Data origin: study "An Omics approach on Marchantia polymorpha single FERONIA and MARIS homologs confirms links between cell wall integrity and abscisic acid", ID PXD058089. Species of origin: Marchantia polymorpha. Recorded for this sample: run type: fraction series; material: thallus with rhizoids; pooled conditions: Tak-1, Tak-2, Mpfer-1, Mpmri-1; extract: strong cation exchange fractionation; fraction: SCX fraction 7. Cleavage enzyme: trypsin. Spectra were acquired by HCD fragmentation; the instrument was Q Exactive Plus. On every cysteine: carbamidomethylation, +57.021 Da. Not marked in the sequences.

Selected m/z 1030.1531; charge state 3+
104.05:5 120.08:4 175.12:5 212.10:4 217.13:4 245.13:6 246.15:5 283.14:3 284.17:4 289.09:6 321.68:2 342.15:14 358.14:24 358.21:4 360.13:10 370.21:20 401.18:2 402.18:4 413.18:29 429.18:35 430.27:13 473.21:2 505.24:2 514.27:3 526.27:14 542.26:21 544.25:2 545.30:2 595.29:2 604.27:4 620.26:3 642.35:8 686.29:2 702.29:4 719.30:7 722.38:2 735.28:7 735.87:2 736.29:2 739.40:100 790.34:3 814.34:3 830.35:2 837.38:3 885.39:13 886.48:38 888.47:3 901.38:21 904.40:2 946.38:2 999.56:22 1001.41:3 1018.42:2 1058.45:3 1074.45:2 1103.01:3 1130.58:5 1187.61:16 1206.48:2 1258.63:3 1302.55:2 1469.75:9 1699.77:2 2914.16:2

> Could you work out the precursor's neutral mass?
By the relation M = (m/z − 1.00728) × 3, M is 3087.437 Da.

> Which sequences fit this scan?
(pyro)-QVM(ox)ALCQAPFLMDDPNAGMLFPPDAIAR [highly likely]; or (pyro)-QVMALCQAPFLM(ox)DDPNAGMLFPPDAIAR [less likely]
Same sequence; the site is what is uncertain.

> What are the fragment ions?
{"imm M": 104.05, "imm F": 120.08, "y1": 175.12, "internal PN": 212.10, "internal PF-CO": 217.13, "internal PF": 245.13, "y2": 246.15, "internal PNA": 283.14, "internal CQ": 289.09, "y6²⁺": 321.68, "b3": 358.14, "internal PFL": 358.21, "internal CQA": 360.13, "y7²⁺": 370.21, "a4": 401.18, "internal LCQ": 402.18, "b4": 429.18, "y4": 430.27, "internal ALCQ": 473.21, "a5": 514.27, "b5": 542.26, "y5": 545.30, "y6": 642.35, "b6": 702.29, "internal PFLMDD": 719.30, "y7-NH3": 722.38, "y7": 739.40, "b7": 830.35, "b8-CH4SO": 837.38, "y8": 886.48, "b8": 901.38, "y9": 999.56, "y11": 1187.61, "y14": 1469.75}

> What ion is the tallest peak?
m/z 739.40 is due to y7, that is, the last 7 residues (PPDAIAR), charge 1+.

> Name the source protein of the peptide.
Aminotransferase class I/classII large domain-containing protein (AXG93_4689s1670, A0A176WKI5), residues 62 to 89.

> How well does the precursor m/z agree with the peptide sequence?
Taking 1030.1515 as the calculated m/z, the error equals +1.6 ppm.